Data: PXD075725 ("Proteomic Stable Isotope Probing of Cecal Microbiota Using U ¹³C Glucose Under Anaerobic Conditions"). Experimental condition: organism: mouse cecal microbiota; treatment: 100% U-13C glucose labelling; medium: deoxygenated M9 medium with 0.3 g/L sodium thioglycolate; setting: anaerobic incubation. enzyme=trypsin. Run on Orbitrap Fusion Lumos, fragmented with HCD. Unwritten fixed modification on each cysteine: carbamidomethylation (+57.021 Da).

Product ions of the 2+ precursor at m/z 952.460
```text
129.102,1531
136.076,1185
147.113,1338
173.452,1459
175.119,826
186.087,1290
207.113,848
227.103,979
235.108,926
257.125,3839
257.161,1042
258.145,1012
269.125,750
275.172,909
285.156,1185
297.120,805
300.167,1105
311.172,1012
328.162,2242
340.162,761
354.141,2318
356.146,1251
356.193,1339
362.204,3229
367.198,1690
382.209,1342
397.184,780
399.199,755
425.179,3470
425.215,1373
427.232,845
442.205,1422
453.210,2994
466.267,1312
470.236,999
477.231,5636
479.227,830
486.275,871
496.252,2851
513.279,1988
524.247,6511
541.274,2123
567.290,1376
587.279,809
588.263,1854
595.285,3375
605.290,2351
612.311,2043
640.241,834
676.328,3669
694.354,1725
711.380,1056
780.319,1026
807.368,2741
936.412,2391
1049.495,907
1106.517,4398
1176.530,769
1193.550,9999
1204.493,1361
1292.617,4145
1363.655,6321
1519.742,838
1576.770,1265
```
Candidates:
  AANAGGVAVSGLEMAQN(deam)SQK | 99%
Formula: C77H130N24O30S | Observed mass: 1902.905 Da | Order not fixed by the main ion series: A1-N3
Peak labels:
  1193.550 y11
  524.247 b7-17
  1363.655 y13
  477.231 y4
  1106.517 y10
  1292.617 y12
  257.125 b3
  676.328 y6
  425.179 b6-17
  595.285 b8-17
  362.204 y3
  807.368 y7
  936.412 y8
  605.290 y5
  328.162 b4
  541.274 b7
  612.311 b8
  513.279 a7
  588.263 y5-17
  694.354 b9-17
  129.102 y1-18
  442.205 b6
  147.113 y1
  186.087 int(AN)
  1576.770 y16
  285.156 int(AGGV)
  300.167 a4
  711.380 b9
  257.161 y2-18
  258.145 y2-17
  275.172 y2
  1049.495 y9
  1519.742 y15
  587.279 y5-18
  1176.530 y11-17